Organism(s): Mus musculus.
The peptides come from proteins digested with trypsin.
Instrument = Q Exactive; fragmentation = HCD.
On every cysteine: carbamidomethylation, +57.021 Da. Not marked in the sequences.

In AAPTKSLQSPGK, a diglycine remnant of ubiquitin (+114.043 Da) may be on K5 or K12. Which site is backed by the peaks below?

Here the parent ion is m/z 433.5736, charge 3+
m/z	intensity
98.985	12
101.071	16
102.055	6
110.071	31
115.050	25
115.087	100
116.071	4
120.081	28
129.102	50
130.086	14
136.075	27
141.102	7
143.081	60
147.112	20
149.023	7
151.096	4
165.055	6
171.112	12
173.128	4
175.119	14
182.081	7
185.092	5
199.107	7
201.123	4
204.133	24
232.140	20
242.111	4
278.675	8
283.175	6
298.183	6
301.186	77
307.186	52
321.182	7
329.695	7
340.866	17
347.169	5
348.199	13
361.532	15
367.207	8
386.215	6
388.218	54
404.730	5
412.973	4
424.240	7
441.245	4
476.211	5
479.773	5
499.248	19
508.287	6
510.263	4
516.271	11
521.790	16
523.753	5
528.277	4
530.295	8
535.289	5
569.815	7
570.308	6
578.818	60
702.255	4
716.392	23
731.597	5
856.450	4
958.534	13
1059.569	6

K5 bears the modification, and the peptide is AAPTK(gg)SLQSPGK. A modification at K5 accounts for y2 at 204.133, y3 at 301.186 and y4 at 388.218, whereas one at K12 does not.

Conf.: 0.99
Annotation:
101.07 → imm. Q
115.09 → a2
129.10 → y1-H2O
130.09 → y1-NH3
143.08 → b2
147.11 → y1
151.10 → y3++
171.11 → PT-CO internal
173.13 → SL-CO internal
185.09 → SP internal
199.11 → PT internal
201.12 → SL internal
204.13 → y2
242.11 → SPG internal
283.18 → y3-H2O
301.19 → y3
386.22 → y10+++
388.22 → y4
441.25 → PTK(gg) internal
479.77 → y8++
499.25 → y5-NH3
516.27 → y5
528.28 → PTK(gg)S internal
530.30 → y9++
569.82 → y10-H2O++
570.31 → y10-NH3++
578.82 → y10++
716.39 → y7
958.53 → y8
1059.57 → y9